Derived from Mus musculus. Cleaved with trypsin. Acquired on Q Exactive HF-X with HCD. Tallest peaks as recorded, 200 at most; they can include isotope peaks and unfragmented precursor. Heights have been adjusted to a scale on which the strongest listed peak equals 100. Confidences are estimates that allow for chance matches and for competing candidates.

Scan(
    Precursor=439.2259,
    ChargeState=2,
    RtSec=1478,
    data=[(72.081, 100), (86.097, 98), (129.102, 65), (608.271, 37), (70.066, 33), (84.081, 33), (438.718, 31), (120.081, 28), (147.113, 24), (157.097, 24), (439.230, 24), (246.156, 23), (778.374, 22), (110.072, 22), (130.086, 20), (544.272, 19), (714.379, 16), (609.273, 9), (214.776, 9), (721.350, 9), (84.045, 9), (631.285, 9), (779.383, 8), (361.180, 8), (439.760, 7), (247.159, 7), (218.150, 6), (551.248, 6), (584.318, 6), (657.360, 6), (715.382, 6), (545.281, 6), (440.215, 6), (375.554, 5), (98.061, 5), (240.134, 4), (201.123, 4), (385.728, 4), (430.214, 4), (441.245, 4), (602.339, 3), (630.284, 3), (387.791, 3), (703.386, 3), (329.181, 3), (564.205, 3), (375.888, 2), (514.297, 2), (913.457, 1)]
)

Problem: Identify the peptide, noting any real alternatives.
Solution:
1. VGLGGM[Oxidation]EAK (very strong, 99%)

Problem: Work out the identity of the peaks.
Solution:
72.081  imm V
84.045  imm E-H2O
84.081  imm K-NH3
86.097  imm L/I
129.102  a2
130.086  y1-NH3
147.113  y1
157.097  b2
201.123  y2-NH3
218.150  y2
329.181  y3-H2O
361.180  y7(2+)
544.272  y6-CH4SO
551.248  y5
608.271  y6
609.273  y6 13C
657.360  y7-CH4SO
714.379  y8-CH4SO
715.382  y8-CH4SO 13C
721.350  y7
778.374  y8
779.383  y8 13C

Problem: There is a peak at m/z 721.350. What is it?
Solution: The signal at m/z 721.350 is annotated y7: the last 7 residues (LGGMEAK), charge 1+.